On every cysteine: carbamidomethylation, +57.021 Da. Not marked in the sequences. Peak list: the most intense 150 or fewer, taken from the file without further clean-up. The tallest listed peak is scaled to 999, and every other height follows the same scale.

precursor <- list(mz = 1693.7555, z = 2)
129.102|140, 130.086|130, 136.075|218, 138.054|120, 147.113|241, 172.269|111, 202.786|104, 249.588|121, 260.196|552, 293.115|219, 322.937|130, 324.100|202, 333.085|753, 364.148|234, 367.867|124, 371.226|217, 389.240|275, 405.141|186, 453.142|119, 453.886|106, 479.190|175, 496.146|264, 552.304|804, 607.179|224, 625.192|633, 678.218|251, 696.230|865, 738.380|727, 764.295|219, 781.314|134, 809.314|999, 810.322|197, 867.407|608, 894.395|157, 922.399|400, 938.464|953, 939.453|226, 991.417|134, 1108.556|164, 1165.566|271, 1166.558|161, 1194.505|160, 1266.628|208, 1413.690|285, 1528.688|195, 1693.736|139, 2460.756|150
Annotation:
147.113 → y1 +K
260.196 → y2 +L
389.240 → y3 +E
552.304 → y4 +Y
738.380 → y5 +W
867.407 → y6 +E
938.464 → y7 +A
1108.556 → y9 +GI
1165.566 → y10 +G
1266.628 → y11 +T
1413.690 → y12 +F
809.314 → b7
922.399 → b8 +L
1194.505 → b12
129.102 → y1-H2O
130.086 → y1-NH3
371.226 → y3-H2O
894.395 → y15-NH3^2
991.417 → b9-H2O
781.314 → a7
293.115 → int. YE
324.100 → int. CY
333.085 → int. N[+0.9840]GC
364.148 → int. YEA
453.142 → int. CYE
479.190 → int. EWY
496.146 → int. N[+0.9840]GCY
136.075 → immonium Y
810.322 → b7 isotope
Proposed peptide: IN[+0.9840]GCYEALSGGATTEGFEDFTGGIAEWYELK
Chance of being right: 0.80
Other candidates: other (0.20)

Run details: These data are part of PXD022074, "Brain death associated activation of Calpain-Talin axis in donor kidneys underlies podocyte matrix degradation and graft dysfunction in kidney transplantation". The sample was obtained from Homo sapiens. Sample conditions: run type: fraction series; material: kidney cortex biopsy, pooled; fraction: gel slice 10. Digestion was done with trypsin. The data come from Q Exactive HF.